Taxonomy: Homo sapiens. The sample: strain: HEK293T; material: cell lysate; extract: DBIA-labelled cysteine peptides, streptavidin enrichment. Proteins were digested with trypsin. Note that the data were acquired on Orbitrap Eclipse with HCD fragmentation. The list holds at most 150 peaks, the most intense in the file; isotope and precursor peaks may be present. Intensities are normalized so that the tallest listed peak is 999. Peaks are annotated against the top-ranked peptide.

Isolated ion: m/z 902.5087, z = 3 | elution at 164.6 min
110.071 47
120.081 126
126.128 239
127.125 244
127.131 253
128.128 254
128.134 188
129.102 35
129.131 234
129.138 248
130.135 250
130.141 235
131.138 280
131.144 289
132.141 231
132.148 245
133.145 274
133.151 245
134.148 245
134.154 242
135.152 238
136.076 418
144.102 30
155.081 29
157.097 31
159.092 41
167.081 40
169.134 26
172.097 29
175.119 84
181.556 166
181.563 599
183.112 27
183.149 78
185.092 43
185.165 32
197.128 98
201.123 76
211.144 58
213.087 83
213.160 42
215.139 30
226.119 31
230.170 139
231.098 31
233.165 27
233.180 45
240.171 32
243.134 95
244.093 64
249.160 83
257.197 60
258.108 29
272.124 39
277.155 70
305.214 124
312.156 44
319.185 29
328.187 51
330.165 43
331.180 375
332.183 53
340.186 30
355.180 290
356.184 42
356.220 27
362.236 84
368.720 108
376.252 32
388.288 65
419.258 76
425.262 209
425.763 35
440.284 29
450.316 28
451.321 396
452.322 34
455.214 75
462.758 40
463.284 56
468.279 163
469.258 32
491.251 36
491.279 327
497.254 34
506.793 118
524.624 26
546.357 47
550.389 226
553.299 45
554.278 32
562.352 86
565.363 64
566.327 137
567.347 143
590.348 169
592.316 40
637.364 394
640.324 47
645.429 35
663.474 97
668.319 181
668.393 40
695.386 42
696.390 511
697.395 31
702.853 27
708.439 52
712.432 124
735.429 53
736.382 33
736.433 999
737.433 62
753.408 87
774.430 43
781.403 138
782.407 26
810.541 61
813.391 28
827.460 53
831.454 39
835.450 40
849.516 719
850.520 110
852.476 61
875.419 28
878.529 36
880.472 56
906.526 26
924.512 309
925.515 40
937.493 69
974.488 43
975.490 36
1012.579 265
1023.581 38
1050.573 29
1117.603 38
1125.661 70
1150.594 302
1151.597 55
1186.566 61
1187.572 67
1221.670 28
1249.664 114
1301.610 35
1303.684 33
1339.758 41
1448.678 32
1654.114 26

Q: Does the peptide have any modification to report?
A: Yes, the peptide is modified: a TMTpro tag on the N-terminus and a TMTpro tag on K18.

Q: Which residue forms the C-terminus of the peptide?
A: K, lysine.

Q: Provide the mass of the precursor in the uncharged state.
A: Subtract 1.00728 from the m/z and multiply the result by 3: 2704.504 Da.

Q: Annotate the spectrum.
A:
y1: 451.321
y2: 565.363
y3: 712.432
y4: 827.460
y5: 924.512
y5++: 462.758
y6: 1023.581
b1: 419.258
b2: 566.327
b3: 637.364
b4: 736.433
b5: 849.516
b6: 1012.579
b7: 1125.661
b9: 1339.758
a4: 708.439
internal VPD: 312.156
internal LVD: 328.187
internal DIT: 330.165
internal YLVD: 491.251
immonium F: 120.081
immonium Y: 136.076
intact tag: 305.214
reporter: 126.128
reporter: 127.125
reporter: 127.131
reporter: 128.128
reporter: 128.134
reporter: 129.131
reporter: 129.138
reporter: 130.135
reporter: 130.141
reporter: 131.138
reporter: 131.144
reporter: 132.141
reporter: 132.148
reporter: 133.145
reporter: 133.151
reporter: 134.148
reporter: 134.154
reporter: 135.152
y1 isotope: 452.322
b4 isotope: 737.433
b5 isotope: 850.520
y5 isotope: 925.515

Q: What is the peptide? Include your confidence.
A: (tmtpro)-NFAVIYLVDITEVPDFNK(tmtpro)
Probability correct: 99%
Alternative assignments: none found

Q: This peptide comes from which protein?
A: Thioredoxin-like protein 4A (TXNL4A, P83876), residues 54 to 71.

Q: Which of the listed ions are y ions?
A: y1, y2, y3, y4, y5 and y6.

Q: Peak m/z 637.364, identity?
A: m/z 637.364: b3, the first 3 residues (NFA), charge 1+.